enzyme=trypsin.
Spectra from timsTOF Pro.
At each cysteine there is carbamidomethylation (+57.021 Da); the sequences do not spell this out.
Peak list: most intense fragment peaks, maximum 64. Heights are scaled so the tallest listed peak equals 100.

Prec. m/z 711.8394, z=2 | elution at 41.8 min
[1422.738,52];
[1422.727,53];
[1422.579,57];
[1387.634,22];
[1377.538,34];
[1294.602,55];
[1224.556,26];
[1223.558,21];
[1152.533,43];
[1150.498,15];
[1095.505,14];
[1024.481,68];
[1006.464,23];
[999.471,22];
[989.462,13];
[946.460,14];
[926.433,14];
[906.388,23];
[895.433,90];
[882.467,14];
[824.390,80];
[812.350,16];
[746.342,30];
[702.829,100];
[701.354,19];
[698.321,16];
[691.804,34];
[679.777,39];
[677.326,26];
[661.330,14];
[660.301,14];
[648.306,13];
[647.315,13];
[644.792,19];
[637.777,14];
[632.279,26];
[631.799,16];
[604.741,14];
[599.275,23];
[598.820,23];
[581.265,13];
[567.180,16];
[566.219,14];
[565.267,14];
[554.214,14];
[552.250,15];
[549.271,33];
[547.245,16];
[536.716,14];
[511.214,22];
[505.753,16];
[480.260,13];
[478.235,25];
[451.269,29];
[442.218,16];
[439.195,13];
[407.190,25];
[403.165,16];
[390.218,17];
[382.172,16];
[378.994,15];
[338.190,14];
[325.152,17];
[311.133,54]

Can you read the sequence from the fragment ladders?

The neutral mass is 1421.664 Da for the 2+ precursor at m/z 711.8394.

Beginning at water plus a proton (19.018), read the y ions from the C-terminus:
y ion 407.190: +388.172 = an unassigned stretch
y ion 478.235: +71.045 = A
y ion 549.271: +71.036 = A
y ion 677.326: +128.055 = Q
y ion 824.390: +147.064 = F
y ion 895.433: +71.043 = A
y ion 1024.481: +129.048 = E
y ion 1095.505: +71.024 = A
y ion 1152.533: +57.028 = G
y ion 1223.558: +71.025 = A
y ion 1294.602: +71.044 = A
Delta (MH+ - last y): 128.07 = Q

From a start of one proton (1.007), the b ions read from the N-terminal end:
b ion 599.275: +598.268 = an unassigned stretch
b ion 746.342: +147.067 = F

From these steps alone: QAAGAEAFQAA<gap 388.172>.

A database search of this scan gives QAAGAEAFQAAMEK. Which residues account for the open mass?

388.172 Da is MEK, whose residues add up to 388.178.
Its calculated mass is 1421.661 Da, and the precursor gives 1421.664.

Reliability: 99%
Assignments:
311.133	b4-NH3
382.172	b5-NH3
403.165	internal AAME
407.190	y3
478.235	y4
511.214	b6-NH3
549.271	y5
581.265	b7-H2O
599.275	b7
660.301	y6-NH3
677.326	y6
702.829	precursor-H2O++
746.342	b8
824.390	y7
895.433	y8
1006.464	y9-H2O
1024.481	y9
1095.505	y10
1152.533	y11
1223.558	y12
1224.556	y12 isotope
1294.602	y13